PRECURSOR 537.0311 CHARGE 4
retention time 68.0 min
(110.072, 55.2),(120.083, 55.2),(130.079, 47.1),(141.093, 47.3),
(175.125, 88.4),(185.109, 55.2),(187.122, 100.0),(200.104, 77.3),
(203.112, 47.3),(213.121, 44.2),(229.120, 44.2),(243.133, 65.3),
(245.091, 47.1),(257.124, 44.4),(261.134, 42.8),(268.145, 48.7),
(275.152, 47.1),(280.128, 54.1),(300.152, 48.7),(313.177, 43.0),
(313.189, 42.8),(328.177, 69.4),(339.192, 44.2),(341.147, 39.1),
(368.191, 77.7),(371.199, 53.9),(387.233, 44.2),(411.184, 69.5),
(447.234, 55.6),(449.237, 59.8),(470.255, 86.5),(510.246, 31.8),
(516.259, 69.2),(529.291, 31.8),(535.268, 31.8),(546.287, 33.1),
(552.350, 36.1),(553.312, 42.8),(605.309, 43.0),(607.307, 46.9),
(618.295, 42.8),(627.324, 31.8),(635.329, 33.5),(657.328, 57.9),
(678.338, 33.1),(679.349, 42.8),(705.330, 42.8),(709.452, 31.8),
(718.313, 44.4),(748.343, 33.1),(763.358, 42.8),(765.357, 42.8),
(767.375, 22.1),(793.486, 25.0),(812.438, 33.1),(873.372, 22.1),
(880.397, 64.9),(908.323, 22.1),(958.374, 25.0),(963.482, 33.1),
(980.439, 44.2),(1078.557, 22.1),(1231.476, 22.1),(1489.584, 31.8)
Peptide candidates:
  AGALADAGVDILVVDSAHAHSR, probability 90%
Theoretical neutral mass: 2144.0974 Da; Precursor error: -1.0 ppm; Bonds covered: 8 of 21; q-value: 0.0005; Protein's organism: Corynebacterium glutamicum; Order not fixed by the main ion series: A1-A3, A5-G8, V9-L12, D15-S16, A19-R22
Assigned peaks:
110.072 H immonium
200.104 b3
203.112 y5+++
313.189 b4
470.255 y4
607.307 y5
627.324 b8
678.338 y6
748.343 y7-NH3
880.397 y8
1078.557 y10

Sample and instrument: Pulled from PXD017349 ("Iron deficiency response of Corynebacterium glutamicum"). The biological source of the sample is Corynebacterium glutamicum ATCC 13032. The sample: strain: ATCC 13032; genotype: wild type; material: cells; medium: glucose minimal medium; time: late exponential phase; treatment: regular iron; dose: 36 µM iron. Digestion protease: trypsin. The mass spectrometer was TripleTOF 6600.